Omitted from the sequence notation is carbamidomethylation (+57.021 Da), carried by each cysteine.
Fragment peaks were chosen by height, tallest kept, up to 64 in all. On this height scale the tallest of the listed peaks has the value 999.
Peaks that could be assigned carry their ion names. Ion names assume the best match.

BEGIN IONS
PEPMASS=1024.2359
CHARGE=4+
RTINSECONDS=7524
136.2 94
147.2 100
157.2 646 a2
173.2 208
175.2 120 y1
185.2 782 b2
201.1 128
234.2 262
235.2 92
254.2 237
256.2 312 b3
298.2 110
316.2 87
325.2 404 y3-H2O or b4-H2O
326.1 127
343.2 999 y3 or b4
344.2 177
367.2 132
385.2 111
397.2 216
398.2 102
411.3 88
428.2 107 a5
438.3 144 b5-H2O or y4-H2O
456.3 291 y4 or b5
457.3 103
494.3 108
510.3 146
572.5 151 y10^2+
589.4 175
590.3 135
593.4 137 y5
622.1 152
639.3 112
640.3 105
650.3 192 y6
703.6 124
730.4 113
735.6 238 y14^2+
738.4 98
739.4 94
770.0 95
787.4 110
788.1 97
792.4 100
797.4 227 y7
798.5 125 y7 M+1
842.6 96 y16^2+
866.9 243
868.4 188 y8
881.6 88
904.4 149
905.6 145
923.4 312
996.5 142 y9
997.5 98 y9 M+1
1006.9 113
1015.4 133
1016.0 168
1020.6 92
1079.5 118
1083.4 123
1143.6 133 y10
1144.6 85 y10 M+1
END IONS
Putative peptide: ALASIEDFNDAFGTHFSDEEVDTIGGLVM[Oxidation]QAFGHLPAR
Assignment confidence: 0.90
Mass error: -0.5 ppm; Backbone bonds with an ion: 11 of 37; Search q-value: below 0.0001; Order not fixed by the main ion series: A1-L2, S4-D22, T23-I24, G25-V28, H34-A37

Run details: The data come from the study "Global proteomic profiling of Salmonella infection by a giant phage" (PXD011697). Sample origin: Salmonella phage SPN3US. Conditions of this sample: material: cells; medium: M9CA medium with glucose. Proteins were proteolysed with trypsin. Tandem mass spectra were obtained on Orbitrap Fusion Lumos. Expect fragment mass errors of up to 0.5 m/z.